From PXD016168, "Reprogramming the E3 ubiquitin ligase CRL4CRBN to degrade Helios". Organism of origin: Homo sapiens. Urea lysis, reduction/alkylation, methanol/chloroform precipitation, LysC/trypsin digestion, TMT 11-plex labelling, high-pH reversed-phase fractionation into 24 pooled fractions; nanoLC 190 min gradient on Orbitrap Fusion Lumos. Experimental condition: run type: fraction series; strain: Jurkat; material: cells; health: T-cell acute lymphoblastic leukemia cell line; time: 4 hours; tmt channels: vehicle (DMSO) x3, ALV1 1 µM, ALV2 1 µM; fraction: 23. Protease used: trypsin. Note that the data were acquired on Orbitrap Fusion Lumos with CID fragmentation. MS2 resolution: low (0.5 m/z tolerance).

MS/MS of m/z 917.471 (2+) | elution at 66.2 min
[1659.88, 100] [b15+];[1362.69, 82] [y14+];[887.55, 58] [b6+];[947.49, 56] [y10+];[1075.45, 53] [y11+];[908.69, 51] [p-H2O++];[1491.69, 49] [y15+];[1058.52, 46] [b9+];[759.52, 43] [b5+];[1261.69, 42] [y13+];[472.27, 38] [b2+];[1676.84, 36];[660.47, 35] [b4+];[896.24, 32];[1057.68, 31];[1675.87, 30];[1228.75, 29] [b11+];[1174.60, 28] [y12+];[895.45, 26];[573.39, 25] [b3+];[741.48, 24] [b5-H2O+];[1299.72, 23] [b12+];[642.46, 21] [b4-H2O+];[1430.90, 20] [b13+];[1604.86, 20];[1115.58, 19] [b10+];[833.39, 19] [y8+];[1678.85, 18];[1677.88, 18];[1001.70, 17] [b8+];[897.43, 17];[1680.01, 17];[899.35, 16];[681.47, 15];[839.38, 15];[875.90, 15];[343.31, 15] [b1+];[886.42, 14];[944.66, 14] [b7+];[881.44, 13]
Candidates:
* [TMT6plex]-LETSVQGGGGLAMNDR, 0.99
Chemical formula: C72[13C]4H129N22[15N]O27S
Calculated monoisotopic mass: 1832.9254 Da
Bonds covered: 14 of 15
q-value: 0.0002
Protein match: Inner nuclear membrane protein Man1 (LEMD3, Q9Y2U8)
Protein positions: 306-321
Species: Homo sapiens
Precursor neutral mass: 1832.927 Da
Order taken from the database: N14-D15